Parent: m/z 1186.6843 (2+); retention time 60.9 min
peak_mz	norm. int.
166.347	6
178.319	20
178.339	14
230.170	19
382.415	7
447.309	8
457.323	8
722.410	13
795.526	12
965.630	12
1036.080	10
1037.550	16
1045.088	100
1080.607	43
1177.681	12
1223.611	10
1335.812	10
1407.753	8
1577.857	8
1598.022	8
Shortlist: {"IVAPGK(+229.16)GILAADESVGSMAK(+229.16)": 0.90}
Formula: C99[13C]8H184N24[15N]2O31S
Monoisotopic mass: 2371.3551 Da
Explained intensity: 82%
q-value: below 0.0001
Protein match: Fructose-bisphosphate aldolase C (ALDOC, P09972)
Organism: Homo sapiens
Explained peaks: 1045.088 = y17^2, 1080.607 = y18^2, 230.170 = cleaved tag, 1037.550 = y8, 722.410 = y5, 965.630 = b8, 795.526 = b6, 1177.681 = precursor-H2O^2, 1223.611 = y10, 1335.812 = b12, 1036.080 = y17-H2O^2, 447.309 = y2, 1577.857 = y14, 1407.753 = y12

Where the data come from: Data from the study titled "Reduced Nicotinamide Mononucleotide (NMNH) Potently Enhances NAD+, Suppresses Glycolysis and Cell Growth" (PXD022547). Species of origin: Homo sapiens. Sample details: material: cultured cells. The protein sample was treated with trypsin for digestion. Measured on Orbitrap Fusion Lumos (HCD).